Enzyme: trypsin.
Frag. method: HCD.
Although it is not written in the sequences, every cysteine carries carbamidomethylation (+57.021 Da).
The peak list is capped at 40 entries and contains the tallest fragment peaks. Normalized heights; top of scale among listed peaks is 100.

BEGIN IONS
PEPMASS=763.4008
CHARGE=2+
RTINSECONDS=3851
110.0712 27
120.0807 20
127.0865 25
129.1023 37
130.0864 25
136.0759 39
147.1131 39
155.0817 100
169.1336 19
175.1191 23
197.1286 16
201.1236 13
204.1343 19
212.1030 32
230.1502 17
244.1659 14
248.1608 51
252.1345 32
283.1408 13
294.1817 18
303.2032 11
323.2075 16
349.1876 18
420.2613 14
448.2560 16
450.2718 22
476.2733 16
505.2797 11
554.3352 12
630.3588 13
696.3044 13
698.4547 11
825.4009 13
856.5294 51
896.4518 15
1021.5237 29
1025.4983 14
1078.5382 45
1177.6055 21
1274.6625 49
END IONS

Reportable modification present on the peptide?
Negative.

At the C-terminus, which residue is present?
K, lysine.

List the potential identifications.
PGPPVGPVSFDEVTK
Confidence in the match: firm

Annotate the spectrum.
b2 = 155.0817, y2 = 248.1608, y12 = 1274.6625, y10 = 1078.5382, y1 = 147.1131, y1-H2O = 129.1023, b3 = 252.1345, y9 = 1021.5237, a2 = 127.0865, y1-NH3 = 130.0864, PVGPV internal = 450.2718, y11 = 1177.6055, immonium F = 120.0807, PV-CO internal = 169.1336, PPV internal = 294.1817, b4 = 349.1876, y2-H2O = 230.1502, PV internal = 197.1286, b5 = 448.2560, y4 = 476.2733, a5 = 420.2613, y7 = 825.4009, VT internal = 201.1236, b6 = 505.2797

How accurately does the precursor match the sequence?
Against the calculated m/z of 763.3985, the error is +3.0 ppm.

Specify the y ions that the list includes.
y1, y2, y4, y7, y9, y10, y11 and y12.